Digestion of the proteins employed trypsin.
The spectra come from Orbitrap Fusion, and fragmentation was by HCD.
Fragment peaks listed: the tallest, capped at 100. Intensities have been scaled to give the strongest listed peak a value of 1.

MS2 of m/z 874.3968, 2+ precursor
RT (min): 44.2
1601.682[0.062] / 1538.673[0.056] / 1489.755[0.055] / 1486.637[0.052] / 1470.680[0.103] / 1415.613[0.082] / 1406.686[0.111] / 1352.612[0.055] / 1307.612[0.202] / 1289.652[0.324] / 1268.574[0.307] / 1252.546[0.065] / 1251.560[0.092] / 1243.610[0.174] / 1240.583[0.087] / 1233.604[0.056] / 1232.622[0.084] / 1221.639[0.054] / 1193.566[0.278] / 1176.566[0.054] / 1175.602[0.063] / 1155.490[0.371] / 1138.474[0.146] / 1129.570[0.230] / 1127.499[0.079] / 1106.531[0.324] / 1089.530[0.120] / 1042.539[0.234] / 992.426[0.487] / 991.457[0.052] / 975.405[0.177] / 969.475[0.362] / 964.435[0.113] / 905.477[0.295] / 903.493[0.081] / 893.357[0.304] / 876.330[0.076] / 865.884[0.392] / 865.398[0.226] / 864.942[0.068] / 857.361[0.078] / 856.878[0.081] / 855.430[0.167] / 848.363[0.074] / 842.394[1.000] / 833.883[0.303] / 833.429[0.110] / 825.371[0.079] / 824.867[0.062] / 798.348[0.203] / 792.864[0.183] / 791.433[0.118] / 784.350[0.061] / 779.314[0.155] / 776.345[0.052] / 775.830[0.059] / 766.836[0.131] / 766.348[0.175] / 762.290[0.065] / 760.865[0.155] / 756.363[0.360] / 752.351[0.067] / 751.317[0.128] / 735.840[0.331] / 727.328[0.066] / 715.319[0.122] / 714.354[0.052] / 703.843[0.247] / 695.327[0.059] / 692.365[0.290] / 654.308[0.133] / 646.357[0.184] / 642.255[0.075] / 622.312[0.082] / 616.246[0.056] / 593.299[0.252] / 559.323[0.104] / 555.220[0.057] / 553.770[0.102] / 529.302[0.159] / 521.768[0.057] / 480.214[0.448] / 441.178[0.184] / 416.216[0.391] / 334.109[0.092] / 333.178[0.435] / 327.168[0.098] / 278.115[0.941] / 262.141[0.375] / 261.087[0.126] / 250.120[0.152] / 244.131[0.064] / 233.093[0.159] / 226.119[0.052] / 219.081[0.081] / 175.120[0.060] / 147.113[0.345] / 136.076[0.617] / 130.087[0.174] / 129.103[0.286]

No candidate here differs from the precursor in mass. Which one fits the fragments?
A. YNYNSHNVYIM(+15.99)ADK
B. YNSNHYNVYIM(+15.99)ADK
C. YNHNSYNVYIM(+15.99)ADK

Candidate A: YNYNSHNVYIM(+15.99)ADK. Matched b and y ions by option: 28 for A, 21 for B and 21 for C.

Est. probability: 0.99
Peak identities:
147.113 y1+
262.141 y2+
333.178 y3+
480.214 y4+
593.299 y5+
756.363 y6+
855.430 y7+
969.475 y8+
1106.531 y9+
553.770 y9++
1193.566 y10+
1307.612 y11+
654.308 y11++
1470.680 y12+
735.840 y12++
792.864 y13++
278.115 b2+
441.178 b3+
555.220 b4+
642.255 b5+
779.314 b6+
893.357 b7+
992.426 b8+
1155.490 b9+
1268.574 b10+
1415.613 b11+
1486.637 b12+
1601.682 b13+
129.103 y1-H2O+
130.087 y1-NH3+
244.131 y2-H2O+
416.216 y4-CH4SO+
529.302 y5-CH4SO+
692.365 y6-CH4SO+
791.433 y7-CH4SO+
905.477 y8-CH4SO+
1042.539 y9-CH4SO+
521.768 y9-CH4SO++
1129.570 y10-CH4SO+
1243.610 y11-CH4SO+
622.312 y11-CH4SO++
703.843 y12-CH4SO++
727.328 y12-NH3++
760.865 y13-CH4SO++
784.350 y13-NH3++
261.087 b2-NH3+
762.290 b6-NH3+
876.330 b7-NH3+
975.405 b8-NH3+
1138.474 b9-NH3+
1251.560 b10-NH3+
250.120 a2+
751.317 a6+
964.435 a8+
1127.499 a9+
1240.583 a10+
842.394 precursor-CH4SO++
865.884 precursor-NH3++
219.081 int M(+15.99)A
334.109 int M(+15.99)AD
136.076 Y immonium